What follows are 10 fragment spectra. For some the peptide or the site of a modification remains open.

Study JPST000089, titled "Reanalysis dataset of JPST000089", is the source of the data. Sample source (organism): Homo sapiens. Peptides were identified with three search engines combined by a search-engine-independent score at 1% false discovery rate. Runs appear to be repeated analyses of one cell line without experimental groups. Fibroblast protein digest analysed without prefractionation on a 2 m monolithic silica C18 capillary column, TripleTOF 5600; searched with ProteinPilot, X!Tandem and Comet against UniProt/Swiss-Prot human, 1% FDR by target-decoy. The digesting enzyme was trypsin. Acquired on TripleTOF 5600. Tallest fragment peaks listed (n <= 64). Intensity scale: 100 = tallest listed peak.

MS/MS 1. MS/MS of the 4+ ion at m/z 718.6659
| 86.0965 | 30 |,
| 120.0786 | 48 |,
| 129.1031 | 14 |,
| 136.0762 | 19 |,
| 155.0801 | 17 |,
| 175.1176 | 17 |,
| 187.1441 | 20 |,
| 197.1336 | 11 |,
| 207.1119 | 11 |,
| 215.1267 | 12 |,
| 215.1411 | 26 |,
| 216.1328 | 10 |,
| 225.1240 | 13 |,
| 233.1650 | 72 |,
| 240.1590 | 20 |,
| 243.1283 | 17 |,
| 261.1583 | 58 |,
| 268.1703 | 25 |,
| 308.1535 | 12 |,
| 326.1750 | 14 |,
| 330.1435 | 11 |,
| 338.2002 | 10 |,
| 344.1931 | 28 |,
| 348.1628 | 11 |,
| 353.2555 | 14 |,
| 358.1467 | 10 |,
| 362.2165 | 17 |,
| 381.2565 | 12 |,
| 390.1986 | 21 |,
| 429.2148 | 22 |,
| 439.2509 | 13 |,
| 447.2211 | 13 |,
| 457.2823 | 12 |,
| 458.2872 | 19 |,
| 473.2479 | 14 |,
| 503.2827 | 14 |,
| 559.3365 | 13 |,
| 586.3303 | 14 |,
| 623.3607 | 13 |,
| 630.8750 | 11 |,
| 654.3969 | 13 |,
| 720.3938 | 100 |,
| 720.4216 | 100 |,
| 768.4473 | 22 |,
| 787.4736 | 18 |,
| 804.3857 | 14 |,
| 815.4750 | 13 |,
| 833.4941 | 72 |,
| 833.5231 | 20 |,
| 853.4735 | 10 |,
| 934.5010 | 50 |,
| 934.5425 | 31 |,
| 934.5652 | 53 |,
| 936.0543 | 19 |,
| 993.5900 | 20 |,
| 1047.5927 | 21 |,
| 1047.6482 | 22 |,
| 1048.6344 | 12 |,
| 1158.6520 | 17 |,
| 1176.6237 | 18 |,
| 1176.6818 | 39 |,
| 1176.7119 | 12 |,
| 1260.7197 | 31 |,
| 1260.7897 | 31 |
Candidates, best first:
* TLFIFPGLLPEAPSKPGLPKPQATVPR - 0.35
* none of these - 0.65
Annotated peaks: imm F (120.0786) | y12 (1260.7197) | imm L/I (86.0965) | b3-H2O (344.1931) | b2 (215.1411) | y7 (768.4473) | y9 (993.5900) | a2 (187.1441) | b3 (362.2165) | y1 (175.1176) | b4-H2O (457.2823) | y20++ (1048.6344) | y12++ (630.8750)

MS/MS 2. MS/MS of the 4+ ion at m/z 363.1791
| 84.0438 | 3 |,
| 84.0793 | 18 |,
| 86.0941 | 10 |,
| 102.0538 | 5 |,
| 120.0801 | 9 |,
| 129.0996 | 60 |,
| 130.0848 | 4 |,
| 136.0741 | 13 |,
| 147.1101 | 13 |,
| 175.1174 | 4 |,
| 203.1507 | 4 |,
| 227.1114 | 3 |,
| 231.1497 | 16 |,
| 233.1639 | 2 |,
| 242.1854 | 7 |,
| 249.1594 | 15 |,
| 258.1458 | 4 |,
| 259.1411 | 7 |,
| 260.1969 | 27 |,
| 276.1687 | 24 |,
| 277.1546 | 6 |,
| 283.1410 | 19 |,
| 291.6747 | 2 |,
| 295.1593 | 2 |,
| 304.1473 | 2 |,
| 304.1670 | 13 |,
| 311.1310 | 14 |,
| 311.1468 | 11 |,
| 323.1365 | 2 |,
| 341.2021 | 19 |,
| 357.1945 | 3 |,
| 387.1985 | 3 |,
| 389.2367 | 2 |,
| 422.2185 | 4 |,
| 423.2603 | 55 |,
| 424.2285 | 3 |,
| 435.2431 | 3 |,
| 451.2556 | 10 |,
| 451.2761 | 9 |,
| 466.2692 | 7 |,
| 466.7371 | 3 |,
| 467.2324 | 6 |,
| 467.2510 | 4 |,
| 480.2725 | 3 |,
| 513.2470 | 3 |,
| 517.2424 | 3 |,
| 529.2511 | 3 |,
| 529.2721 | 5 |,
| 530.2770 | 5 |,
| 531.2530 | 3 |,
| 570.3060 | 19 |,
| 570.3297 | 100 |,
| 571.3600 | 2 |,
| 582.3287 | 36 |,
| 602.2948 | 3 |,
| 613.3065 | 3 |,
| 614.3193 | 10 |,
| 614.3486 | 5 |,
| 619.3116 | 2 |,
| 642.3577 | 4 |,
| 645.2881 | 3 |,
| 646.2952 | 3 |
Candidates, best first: unknown

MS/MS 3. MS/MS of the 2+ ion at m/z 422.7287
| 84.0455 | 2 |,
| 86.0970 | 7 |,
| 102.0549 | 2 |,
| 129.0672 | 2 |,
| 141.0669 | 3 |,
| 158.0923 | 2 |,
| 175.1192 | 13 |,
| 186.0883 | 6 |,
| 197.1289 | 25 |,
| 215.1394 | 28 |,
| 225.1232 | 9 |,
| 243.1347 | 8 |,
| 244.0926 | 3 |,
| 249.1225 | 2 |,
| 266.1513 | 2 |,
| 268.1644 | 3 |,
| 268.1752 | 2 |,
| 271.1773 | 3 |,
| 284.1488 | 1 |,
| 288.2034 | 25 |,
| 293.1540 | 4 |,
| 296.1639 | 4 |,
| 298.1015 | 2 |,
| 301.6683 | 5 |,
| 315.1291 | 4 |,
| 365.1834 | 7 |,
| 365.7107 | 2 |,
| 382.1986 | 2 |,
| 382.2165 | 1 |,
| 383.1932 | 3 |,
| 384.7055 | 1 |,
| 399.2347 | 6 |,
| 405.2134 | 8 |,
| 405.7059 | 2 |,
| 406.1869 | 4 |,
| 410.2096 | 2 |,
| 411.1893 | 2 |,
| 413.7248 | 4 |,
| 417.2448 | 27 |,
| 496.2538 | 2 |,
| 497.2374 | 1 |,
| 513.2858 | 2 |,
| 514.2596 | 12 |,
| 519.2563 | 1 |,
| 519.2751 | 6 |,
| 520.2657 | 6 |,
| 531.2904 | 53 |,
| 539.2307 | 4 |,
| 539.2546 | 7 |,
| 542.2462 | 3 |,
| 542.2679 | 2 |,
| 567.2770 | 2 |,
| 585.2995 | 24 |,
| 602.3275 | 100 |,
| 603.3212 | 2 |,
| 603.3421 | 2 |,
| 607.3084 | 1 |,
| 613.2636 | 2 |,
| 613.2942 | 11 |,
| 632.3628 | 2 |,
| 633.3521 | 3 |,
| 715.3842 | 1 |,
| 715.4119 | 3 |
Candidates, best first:
* ELANELR - 0.65
* ELANEIR - 0.25
Annotated peaks (best match): y5 (602.3275) | y4 (531.2904) | a2 (215.1394) | y3 (417.2448) | y2 (288.2034) | y5-NH3 (585.2995) | y1 (175.1192) | y4-NH3 (514.2596) | b2-H2O (225.1232) | b2 (243.1347) | imm L/I (86.0970) | int AN (186.0883) | y3-H2O (399.2347) | y5++ (301.6683) | b3-H2O (296.1639) | int ANE (315.1291) | precursor-H2O++ (413.7248) | y5-NH3++ (293.1540) | y2-NH3 (271.1773) | int NE (244.0926) | y6 (715.4119) | y4++ (266.1513) | b4-H2O (410.2096) | a1 (102.0549) | y4-H2O (513.2858) | y1-NH3 (158.0923) | imm E-H2O (84.0455) | b4-NH3 (411.1893)

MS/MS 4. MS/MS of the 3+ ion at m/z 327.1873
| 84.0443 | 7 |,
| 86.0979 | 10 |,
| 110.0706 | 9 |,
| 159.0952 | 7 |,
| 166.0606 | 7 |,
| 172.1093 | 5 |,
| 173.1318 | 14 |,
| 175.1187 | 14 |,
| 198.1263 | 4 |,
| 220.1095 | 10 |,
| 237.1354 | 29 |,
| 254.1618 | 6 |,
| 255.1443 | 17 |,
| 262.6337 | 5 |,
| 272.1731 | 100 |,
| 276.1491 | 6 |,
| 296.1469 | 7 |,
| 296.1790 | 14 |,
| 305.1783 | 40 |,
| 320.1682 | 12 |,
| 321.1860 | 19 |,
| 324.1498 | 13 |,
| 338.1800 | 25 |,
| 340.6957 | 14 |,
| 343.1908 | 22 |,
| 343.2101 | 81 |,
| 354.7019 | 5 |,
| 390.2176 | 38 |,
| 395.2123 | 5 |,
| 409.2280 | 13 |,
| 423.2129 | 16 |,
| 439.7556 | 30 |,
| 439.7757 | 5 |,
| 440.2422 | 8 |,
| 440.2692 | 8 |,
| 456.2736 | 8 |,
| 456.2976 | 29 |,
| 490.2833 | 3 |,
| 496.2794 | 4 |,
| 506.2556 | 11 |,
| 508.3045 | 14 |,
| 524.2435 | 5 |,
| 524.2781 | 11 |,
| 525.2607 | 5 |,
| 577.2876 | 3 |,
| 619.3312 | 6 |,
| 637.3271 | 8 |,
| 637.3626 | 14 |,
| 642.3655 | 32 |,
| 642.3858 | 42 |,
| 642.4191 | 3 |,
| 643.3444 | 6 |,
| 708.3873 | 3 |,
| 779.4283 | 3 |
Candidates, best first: no reliable match

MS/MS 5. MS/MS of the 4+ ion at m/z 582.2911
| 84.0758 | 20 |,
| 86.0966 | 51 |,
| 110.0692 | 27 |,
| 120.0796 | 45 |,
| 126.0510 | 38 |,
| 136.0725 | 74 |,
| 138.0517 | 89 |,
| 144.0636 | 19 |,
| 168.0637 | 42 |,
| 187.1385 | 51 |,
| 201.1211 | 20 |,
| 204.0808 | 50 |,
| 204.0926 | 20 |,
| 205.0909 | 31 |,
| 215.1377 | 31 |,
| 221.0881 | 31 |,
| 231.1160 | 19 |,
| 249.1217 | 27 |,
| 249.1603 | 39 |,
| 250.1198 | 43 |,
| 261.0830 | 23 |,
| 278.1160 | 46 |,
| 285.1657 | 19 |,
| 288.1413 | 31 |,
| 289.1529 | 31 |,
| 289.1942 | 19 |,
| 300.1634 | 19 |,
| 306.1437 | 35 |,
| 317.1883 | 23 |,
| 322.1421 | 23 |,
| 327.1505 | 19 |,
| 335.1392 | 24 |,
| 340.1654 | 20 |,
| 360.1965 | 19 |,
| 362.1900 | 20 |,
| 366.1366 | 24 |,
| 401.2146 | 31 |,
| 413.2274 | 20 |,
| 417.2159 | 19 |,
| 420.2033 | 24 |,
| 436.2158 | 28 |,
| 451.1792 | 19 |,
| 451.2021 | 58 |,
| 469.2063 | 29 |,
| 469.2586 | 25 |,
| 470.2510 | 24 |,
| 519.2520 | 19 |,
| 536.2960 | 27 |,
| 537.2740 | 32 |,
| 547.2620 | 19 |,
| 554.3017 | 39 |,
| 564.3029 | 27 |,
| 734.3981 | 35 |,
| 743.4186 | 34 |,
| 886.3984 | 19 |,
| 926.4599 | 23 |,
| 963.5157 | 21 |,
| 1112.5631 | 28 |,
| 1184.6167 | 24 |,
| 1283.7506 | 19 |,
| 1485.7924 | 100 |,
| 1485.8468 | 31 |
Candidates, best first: unidentified

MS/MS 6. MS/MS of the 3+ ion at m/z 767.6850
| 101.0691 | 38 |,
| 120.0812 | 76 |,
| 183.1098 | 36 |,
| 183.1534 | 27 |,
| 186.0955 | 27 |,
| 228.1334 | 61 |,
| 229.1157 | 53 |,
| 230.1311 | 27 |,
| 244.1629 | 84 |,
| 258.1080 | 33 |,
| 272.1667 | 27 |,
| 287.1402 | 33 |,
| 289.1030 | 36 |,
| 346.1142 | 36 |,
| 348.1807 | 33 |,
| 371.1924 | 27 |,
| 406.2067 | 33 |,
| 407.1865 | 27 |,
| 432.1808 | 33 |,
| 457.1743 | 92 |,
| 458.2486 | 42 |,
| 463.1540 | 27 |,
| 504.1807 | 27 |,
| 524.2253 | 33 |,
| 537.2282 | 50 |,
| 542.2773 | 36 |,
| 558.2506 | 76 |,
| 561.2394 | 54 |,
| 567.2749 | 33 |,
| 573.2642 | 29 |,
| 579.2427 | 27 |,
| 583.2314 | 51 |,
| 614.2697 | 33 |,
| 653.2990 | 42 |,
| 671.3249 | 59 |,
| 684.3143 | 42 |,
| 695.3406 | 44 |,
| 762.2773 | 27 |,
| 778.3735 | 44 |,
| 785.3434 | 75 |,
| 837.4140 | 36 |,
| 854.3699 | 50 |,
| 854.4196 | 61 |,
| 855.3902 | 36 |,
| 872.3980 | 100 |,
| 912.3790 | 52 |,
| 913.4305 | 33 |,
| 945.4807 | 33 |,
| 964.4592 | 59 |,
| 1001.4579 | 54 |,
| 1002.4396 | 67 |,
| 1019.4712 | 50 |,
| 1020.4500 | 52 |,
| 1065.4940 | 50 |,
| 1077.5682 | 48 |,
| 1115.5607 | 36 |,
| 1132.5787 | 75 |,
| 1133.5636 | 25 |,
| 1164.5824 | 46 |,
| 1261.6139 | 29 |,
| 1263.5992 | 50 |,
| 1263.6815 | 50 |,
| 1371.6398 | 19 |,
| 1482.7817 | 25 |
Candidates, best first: unassigned

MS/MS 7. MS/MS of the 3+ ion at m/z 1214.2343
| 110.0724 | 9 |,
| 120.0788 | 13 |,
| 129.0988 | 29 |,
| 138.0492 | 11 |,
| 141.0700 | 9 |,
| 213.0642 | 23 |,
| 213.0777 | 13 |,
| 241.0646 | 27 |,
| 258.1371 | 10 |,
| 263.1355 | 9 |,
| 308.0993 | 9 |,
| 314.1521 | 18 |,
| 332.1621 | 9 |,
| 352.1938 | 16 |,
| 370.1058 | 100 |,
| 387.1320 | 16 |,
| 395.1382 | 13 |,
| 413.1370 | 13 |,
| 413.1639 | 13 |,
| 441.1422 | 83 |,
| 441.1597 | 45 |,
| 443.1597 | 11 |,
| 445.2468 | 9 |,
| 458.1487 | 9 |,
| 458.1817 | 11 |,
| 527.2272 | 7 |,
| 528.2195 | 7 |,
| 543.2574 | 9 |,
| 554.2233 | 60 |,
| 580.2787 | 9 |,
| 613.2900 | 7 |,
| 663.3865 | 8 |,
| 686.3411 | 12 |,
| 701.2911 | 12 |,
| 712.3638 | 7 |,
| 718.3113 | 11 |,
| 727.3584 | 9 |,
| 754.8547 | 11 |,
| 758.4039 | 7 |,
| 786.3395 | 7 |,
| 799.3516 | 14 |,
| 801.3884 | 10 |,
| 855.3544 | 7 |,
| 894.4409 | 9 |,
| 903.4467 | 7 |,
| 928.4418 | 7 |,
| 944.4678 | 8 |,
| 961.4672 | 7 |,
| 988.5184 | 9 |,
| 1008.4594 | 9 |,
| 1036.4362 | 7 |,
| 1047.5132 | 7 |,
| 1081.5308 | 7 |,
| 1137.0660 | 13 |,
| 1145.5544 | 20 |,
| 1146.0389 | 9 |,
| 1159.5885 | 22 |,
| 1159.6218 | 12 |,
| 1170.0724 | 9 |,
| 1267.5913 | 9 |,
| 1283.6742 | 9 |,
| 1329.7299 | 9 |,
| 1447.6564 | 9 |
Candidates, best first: no reliable match

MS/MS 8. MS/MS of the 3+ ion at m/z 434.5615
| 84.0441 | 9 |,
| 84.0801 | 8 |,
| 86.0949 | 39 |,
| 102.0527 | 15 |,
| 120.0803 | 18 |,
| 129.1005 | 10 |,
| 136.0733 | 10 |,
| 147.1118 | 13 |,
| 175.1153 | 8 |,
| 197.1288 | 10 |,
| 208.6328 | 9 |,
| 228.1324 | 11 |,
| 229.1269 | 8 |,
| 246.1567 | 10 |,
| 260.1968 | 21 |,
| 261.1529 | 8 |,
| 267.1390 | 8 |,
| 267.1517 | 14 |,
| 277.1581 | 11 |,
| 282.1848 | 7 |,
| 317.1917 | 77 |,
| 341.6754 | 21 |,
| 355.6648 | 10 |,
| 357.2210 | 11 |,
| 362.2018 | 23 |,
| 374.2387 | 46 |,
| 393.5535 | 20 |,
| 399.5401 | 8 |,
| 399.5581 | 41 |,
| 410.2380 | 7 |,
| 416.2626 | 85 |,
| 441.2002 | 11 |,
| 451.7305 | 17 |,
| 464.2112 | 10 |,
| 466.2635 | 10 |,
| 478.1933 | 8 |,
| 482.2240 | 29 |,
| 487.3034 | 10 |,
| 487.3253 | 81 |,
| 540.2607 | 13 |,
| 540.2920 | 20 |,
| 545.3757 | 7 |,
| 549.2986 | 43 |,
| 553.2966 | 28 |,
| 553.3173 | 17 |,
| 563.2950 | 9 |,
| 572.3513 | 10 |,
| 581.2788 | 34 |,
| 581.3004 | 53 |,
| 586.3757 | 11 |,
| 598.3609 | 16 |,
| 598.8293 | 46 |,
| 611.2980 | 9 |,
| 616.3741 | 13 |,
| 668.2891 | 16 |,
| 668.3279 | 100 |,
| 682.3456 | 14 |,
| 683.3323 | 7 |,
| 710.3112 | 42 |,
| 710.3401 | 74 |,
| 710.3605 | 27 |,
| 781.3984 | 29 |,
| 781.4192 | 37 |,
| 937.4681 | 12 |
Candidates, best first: none found

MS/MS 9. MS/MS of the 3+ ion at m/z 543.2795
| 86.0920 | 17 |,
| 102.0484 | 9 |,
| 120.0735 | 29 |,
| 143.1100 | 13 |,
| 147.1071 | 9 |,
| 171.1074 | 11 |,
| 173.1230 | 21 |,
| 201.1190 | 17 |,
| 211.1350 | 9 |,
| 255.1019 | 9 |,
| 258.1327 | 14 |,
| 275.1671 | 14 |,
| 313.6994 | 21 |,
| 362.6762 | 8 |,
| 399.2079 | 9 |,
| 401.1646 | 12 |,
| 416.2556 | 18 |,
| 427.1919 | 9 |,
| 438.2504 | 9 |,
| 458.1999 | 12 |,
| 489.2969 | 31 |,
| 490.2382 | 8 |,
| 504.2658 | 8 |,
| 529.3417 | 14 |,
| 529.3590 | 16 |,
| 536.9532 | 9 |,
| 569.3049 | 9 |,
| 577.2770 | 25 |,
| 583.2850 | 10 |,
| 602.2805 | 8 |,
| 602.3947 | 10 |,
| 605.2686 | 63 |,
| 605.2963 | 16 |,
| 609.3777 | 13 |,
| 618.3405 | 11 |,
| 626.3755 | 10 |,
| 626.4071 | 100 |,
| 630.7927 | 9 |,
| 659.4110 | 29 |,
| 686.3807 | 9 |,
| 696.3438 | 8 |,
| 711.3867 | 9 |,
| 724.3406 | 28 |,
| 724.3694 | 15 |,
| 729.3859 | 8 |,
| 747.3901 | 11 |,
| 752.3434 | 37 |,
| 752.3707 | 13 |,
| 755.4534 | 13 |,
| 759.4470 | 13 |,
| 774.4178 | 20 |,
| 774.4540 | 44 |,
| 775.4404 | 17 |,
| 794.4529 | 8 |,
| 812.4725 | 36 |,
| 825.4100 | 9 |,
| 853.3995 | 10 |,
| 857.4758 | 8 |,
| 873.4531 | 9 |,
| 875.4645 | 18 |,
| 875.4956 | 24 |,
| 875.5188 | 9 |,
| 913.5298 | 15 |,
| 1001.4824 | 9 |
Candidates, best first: unassigned

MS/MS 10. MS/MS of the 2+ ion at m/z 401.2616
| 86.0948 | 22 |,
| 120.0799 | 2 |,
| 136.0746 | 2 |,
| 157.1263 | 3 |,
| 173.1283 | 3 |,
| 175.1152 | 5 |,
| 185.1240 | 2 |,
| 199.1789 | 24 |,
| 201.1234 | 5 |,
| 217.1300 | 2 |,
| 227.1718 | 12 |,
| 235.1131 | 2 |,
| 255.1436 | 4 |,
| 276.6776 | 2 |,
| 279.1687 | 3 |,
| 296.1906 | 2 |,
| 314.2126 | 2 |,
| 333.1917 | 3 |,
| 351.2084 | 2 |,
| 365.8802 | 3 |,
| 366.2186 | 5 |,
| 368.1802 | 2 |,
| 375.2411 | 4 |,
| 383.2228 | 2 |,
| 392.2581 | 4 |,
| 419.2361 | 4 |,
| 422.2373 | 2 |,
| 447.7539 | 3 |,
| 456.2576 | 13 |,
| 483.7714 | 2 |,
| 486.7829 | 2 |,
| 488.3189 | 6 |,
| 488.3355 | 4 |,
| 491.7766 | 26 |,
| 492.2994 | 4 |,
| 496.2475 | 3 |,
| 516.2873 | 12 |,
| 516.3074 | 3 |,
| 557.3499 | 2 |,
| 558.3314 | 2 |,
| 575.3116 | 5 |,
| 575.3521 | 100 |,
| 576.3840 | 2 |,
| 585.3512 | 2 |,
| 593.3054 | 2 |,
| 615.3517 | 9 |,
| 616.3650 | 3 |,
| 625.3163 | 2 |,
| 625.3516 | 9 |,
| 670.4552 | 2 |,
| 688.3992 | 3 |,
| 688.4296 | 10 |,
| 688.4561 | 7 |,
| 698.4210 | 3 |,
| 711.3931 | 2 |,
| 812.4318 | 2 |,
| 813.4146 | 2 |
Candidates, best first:
* LLSITVR - 0.50
* none of these - 0.50
Annotated peaks: y5 (575.3521) | a2 (199.1789) | imm L/I (86.0948) | b2 (227.1718) | y6 (688.4296) | y4 (488.3189) | int LS (201.1234) | y3 (375.2411) | precursor-H2O++ (392.2581) | int LS-CO (173.1283) | y5-H2O++ (279.1687) | y5-H2O (557.3499) | y5-NH3 (558.3314) | b3 (314.2126)